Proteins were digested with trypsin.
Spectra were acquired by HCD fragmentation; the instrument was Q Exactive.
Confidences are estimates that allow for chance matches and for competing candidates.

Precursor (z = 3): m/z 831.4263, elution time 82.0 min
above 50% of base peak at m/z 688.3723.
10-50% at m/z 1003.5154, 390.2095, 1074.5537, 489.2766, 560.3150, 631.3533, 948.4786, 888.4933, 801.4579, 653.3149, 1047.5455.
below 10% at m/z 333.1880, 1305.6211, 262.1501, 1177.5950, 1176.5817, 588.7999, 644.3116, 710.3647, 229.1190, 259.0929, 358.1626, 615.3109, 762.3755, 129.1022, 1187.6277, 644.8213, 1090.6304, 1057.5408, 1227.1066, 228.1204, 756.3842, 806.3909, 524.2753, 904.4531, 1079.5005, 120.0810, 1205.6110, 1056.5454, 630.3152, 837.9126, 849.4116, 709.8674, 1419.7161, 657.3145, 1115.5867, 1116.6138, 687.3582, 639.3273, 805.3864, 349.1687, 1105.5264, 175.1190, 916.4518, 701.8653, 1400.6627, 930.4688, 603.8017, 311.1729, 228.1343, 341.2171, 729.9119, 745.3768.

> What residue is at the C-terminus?
Arginine, symbol R.

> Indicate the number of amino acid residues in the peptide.
A total of 26 residues.

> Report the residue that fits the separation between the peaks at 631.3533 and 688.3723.
It works out to 57.0190, which fits glycine (G) (residue mass 57.0215).

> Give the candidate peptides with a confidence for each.
GVGSADKFSVVEELADSLGAAVGASR
Assignment confidence: secure

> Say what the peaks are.
* 175.1190 = y_1
* 262.1501 = y_2
* 333.1880 = y_3
* 390.2095 = y_4
* 489.2766 = y_5
* 560.3150 = y_6
* 631.3533 = y_7
* 688.3723 = y_8
* 801.4579 = y_9
* 888.4933 = y_10
* 1003.5154 = y_11
* 1074.5537 = y_12
* 1187.6277 = y_13
* 615.3109 = b_7
* 762.3755 = b_8
* 849.4116 = b_9
* 948.4786 = b_10
* 1047.5455 = b_11
* 524.2753 = b_11^2
* 1176.5817 = b_12
* 588.7999 = b_12^2
* 1305.6211 = b_13
* 653.3149 = b_13^2
* 709.8674 = b_14^2
* 745.3768 = b_15^2
* 1056.5454 = y_12-H2O
* 1057.5408 = y_12-NH3
* 930.4688 = b_10-H2O
* 644.3116 = b_13-H2O^2
* 129.1022 = a_2
* 228.1343 = int(AVG)
* 229.1190 = int(VE)
* 259.0929 = int(EE)
* 358.1626 = int(VEE)
* 120.0810 = imm F
* 1177.5950 = b_12 13C

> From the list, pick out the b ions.
b7, b8, b9, b10, b11, b12, b13, b14 and b15.

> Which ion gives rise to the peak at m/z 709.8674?
That's b_14^2 at m/z 709.8674, in other words the first 14 residues (GVGSADKFSVVEEL), charge 2+.